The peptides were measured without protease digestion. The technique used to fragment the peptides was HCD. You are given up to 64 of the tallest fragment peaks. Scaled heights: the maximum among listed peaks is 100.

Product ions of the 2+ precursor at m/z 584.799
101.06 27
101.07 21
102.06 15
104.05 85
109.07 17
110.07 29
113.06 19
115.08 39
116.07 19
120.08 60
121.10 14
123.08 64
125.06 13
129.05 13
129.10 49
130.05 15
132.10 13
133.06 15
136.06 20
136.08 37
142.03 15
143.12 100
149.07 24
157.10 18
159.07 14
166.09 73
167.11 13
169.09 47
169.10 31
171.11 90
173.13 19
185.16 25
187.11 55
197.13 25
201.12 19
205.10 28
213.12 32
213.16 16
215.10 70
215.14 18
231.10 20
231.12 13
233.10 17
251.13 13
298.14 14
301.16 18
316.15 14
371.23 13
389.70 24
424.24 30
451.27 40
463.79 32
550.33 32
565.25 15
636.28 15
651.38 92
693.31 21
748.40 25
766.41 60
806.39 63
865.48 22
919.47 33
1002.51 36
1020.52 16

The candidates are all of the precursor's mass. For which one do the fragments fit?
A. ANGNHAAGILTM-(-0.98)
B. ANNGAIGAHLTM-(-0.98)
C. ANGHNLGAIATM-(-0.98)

Candidate A. Matched b and y ion counts: 7 for A, 4 for B and 3 for C.

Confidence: 98%
Peak assignments: 104.05 = Imm-M; 110.07 = Imm-H; 149.07 = y1+; 565.25 = b6+; 636.28 = b7+; 693.31 = b8+; 806.39 = b9+; 919.47 = b10+; 1002.51 = b11-H2O+; 1020.52 = b11+